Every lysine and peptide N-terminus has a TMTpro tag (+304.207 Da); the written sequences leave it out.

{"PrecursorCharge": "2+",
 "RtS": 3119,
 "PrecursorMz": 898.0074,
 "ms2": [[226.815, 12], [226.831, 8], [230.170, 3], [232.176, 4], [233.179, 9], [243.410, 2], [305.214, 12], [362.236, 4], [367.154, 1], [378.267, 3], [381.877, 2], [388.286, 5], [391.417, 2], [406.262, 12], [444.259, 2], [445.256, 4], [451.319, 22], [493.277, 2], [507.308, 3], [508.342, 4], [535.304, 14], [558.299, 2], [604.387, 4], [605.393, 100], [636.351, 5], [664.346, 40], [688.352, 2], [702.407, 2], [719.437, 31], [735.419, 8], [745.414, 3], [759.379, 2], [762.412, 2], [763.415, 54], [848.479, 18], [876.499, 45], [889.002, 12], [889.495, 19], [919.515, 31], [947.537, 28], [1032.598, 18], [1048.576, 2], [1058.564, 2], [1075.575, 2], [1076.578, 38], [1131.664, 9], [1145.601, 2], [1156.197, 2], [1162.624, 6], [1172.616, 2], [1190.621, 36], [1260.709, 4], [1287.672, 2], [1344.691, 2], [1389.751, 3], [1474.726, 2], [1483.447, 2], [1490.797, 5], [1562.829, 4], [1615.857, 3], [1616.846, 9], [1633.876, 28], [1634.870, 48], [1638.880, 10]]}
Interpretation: TEEVIAENPGK, very strong, 99%
Modifications: only the fixed ones | Molecular formula: C66[13C]14H133N15[15N]4O26 | Theoretical neutral mass: 1794.0020 Da | Mass error: -1.0 ppm | Bonds covered: 10 of 10 | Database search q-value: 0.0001
Fragment matches: 305.214 tag ion, 378.267 a1, 406.262 b1, 451.319 y1, 507.308 a2, 508.342 y2, 535.304 b2, 605.393 y3, 636.351 a3, 664.346 b3, 702.407 y4-NH3, 719.437 y4, 735.419 a4, 763.415 b4, 848.479 y5, 876.499 b5, 889.002 p-H2O 2+, 889.495 p-NH3 2+, 919.515 y6, 947.537 b6, 1032.598 y7, 1048.576 a7, 1058.564 b7-H2O, 1076.578 b7, 1131.664 y8, 1162.624 a8, 1172.616 b8-H2O, 1190.621 b8, 1260.709 y9, 1287.672 b9, 1344.691 b10, 1389.751 y10

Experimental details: For digestion, trypsin was used. These spectra were measured on Orbitrap Fusion Lumos.